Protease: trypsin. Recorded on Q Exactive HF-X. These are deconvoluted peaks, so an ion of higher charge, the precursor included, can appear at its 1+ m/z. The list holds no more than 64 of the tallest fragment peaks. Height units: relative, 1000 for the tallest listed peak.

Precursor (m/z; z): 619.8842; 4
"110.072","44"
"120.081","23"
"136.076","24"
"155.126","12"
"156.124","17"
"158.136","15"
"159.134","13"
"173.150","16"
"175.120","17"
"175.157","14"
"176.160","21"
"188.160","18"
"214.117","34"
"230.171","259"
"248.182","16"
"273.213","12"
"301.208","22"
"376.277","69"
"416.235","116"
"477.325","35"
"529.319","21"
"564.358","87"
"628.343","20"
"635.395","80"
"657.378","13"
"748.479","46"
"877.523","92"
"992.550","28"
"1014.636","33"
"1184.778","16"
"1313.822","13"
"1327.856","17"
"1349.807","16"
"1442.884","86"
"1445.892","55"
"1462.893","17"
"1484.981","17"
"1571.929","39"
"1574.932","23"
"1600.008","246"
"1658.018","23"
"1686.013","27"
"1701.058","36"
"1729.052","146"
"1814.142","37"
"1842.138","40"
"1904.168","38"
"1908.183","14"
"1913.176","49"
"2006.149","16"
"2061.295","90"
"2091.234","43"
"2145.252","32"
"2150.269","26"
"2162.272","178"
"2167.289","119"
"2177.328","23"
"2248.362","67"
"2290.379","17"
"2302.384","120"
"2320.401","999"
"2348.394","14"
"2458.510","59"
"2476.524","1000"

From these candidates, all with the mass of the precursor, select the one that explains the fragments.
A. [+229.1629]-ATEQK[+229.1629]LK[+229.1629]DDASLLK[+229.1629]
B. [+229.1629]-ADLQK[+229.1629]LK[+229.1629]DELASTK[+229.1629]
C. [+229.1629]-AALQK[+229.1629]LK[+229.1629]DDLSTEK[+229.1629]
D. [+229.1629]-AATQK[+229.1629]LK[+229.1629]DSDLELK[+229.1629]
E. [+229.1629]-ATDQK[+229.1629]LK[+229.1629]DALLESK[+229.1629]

Which one? B, [+229.1629]-ADLQK[+229.1629]LK[+229.1629]DELASTK[+229.1629].

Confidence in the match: near certain
Peak labels:
y1	376.277
y2	477.325
y3	564.358
y4	635.395
y5	748.479
y6	877.523
y7	992.550
y8	1349.807
y9	1462.893
y12	2061.295
b1	301.208
b2	416.235
b3	529.319
b4	657.378
b5	1014.636
b7	1484.981
b8	1600.008
b9	1729.052
b10	1842.138
b11	1913.176
a1	273.213
a9	1701.058
a10	1814.142
prec	2476.524
whole tag	230.171